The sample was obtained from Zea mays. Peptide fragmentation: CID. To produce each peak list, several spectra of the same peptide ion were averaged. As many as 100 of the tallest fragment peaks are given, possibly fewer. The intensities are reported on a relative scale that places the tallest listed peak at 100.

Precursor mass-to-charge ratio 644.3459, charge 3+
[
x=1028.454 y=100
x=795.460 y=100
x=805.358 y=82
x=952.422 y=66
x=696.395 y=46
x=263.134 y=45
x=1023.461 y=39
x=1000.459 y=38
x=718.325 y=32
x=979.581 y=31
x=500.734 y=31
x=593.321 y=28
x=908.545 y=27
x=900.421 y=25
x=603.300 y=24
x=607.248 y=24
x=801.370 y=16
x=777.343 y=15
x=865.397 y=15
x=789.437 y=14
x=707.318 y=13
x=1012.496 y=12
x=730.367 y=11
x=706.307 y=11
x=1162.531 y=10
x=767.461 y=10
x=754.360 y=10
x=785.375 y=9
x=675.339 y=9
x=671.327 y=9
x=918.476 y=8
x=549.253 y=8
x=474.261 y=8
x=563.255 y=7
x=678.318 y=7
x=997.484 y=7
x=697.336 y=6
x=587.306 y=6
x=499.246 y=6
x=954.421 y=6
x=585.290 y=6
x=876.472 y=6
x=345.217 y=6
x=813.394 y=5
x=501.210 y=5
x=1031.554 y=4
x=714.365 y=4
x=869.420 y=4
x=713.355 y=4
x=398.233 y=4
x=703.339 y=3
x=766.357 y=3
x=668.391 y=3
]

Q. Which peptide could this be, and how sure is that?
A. LTRPVEVIAFSDEEGIR [very strong]

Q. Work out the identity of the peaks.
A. y3 (345.217) | b7++ (398.233) | y4 (474.261) | y5-H2O (585.290) | y5 (603.300) | a6 (668.391) | b6 (696.395) | y6 (718.325) | a7 (767.461) | b14-NH3++ (785.375) | b7 (795.460) | y7 (805.358) | b15-H2O++ (813.394) | b8 (908.545) | y8 (952.422) | b9 (979.581) | y9 (1023.461)

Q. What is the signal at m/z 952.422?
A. mz=952.422; ion=y8; description=the last 8 residues (FSDEEGIR), charge 1+

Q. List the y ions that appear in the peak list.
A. y3, y4, y5, y6, y7, y8 and y9.